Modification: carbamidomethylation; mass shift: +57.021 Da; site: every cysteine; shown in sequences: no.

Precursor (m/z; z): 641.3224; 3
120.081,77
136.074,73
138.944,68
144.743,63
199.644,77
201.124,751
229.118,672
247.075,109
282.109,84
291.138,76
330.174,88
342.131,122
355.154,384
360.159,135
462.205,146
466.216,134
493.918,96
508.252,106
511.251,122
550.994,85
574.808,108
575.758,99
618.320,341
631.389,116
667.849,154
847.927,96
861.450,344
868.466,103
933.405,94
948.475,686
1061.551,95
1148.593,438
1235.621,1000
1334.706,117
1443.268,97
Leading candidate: VEIDMVSSLSDDTNIRK
Confidence: confident
Mods: none
Chemical formula: C79H136N22O31S
Theoretical neutral mass: 1920.9463 Da
Share of listed intensity explained: 69%
Bond coverage: 8 of 16
Source protein: RNA helicase (LOC113493468, A0A7E5VG97)
Protein's organism: Trichoplusia ni
Precursor neutral mass: 1920.945 Da
Residues the ladder does not order: V1-E2, I3-M5, T13-K17
Fragment matches:
120.081,77 <none>
136.074,73 <none>
138.944,68 <none>
144.743,63 <none>
199.644,77 <none>
201.124,751 <a2>
229.118,672 <b2>
247.075,109 <internal DM>
282.109,84 <none>
291.138,76 <none>
330.174,88 <none>
342.131,122 <none>
355.154,384 <none>
360.159,135 <internal IDM>
462.205,146 <none>
466.216,134 <none>
493.918,96 <none>
508.252,106 <none>
511.251,122 <none>
550.994,85 <none>
574.808,108 <y10++>
575.758,99 <none>
618.320,341 <y11++>
631.389,116 <y5>
667.849,154 <y12++>
847.927,96 <none>
861.450,344 <y7>
868.466,103 <none>
933.405,94 <none>
948.475,686 <y8>
1061.551,95 <y9>
1148.593,438 <y10>
1235.621,1000 <y11>
1334.706,117 <y12>
1443.268,97 <none>

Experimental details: The study covers Spodoptera frugiperda and Trichoplusia ni. Sample conditions: strain: High Five; material: cells; extract: tryptic peptides, high pH reversed-phase prefractionated; method: MaxQuant Andromeda peak list, HCD FTMS. The peptides come from proteins digested with trypsin. Fragments with a clear isotope pattern were recalculated as singly charged ions.